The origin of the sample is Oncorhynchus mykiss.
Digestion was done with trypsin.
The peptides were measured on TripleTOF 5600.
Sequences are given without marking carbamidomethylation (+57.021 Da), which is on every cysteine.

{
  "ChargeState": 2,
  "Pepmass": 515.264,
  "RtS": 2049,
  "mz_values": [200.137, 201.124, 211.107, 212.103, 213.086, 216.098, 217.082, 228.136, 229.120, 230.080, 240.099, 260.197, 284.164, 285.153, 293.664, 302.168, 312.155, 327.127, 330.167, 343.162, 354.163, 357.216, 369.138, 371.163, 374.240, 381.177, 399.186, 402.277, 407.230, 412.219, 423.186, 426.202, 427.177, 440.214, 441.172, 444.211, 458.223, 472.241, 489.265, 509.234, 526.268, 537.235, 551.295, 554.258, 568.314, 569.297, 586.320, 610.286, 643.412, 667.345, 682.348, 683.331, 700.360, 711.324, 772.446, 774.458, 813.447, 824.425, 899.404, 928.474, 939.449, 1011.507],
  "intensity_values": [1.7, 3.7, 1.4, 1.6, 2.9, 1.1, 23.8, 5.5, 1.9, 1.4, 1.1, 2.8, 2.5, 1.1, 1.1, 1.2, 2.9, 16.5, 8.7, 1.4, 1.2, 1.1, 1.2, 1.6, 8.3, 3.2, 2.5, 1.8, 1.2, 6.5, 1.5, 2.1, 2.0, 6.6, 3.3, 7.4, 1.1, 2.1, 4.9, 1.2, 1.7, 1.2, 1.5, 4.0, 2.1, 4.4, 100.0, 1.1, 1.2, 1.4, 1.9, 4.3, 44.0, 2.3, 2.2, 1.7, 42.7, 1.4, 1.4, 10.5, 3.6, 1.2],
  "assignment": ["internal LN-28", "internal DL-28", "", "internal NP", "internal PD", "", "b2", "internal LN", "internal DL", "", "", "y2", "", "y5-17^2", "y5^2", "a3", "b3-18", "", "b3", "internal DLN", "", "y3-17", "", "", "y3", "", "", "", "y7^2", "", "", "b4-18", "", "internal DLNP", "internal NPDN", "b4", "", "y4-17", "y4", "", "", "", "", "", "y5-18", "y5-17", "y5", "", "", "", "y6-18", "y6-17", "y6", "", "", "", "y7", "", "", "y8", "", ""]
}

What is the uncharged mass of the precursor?
1028.513 Da [(m/z − 1.00728) × 2].

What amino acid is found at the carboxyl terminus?
Residue: lysine (K).

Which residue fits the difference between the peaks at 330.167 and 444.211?
A difference of 114.044 is observed; it matches asparagine (N), residue mass 114.043.

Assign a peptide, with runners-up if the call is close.
TDLNPDNLK
Estimated probability: 99%
Other candidates: -